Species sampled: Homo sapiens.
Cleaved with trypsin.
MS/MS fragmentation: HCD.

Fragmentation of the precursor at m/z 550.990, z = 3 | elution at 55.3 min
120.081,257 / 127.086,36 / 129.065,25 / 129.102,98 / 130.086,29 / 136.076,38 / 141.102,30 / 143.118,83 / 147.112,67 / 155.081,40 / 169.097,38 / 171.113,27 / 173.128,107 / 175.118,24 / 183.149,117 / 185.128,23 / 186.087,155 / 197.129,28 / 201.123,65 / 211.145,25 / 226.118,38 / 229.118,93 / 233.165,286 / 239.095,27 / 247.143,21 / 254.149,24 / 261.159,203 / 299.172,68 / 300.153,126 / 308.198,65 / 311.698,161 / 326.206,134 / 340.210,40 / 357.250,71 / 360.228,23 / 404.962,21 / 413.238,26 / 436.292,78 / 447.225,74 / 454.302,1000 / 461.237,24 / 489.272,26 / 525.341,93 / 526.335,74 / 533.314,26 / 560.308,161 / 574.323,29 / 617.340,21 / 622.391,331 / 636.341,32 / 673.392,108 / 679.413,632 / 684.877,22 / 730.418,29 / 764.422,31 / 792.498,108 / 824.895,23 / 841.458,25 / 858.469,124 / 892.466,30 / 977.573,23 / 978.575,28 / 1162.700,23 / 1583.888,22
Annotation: 147.112 y1+ +K | 357.250 y3+ +PL | 454.302 y4+ +P | 525.341 y5+ +A | 622.391 y6+ +P | 311.698 y6++ | 679.413 y7+ +G | 340.210 y7++ | 792.498 y8+ +I | 977.573 y10+ +GQ | 261.159 b2+ +LF | 360.228 b3+ +V | 489.272 b4+ +E | 560.308 b5+ +A | 673.392 b6+ +L | 730.418 b7+ +G | 858.469 b8+ +Q | 129.102 y1-H2O+ | 130.086 y1-NH3+ | 436.292 y4-H2O+ | 233.165 a2+ | 127.086 int(GP-CO) | 141.102 int(PA-CO) | 143.118 int(LG-CO) | 155.081 int(GP) | 169.097 int(PA) | 171.113 int(LG) | 183.149 int(PL-CO) | 185.128 int(AL) | 186.087 int(GQ) | 201.123 int(VE-CO) | 211.145 int(PL) | 226.118 int(GPA) | 229.118 int(VE) | 247.143 int(FV) | 299.172 int(LGQ) | 300.153 int(VEA) | 308.198 int(PPL) | 413.238 int(VEAL) | 447.225 int(FVEA) | 120.081 immonium F | 978.575 y10+ isotope
Assignment: LFVEALGQIGPAPPLK at M+1 [0.90]
Chemical formula: C79H128N18O20
Monoisotopic mass: 1648.9552 Da
Source protein: Multifunctional protein CAD (CAD, P27708)
Position in protein: 1435-1450
Species: Homo sapiens
Neutral mass: 1649.948 Da (M+1 peak)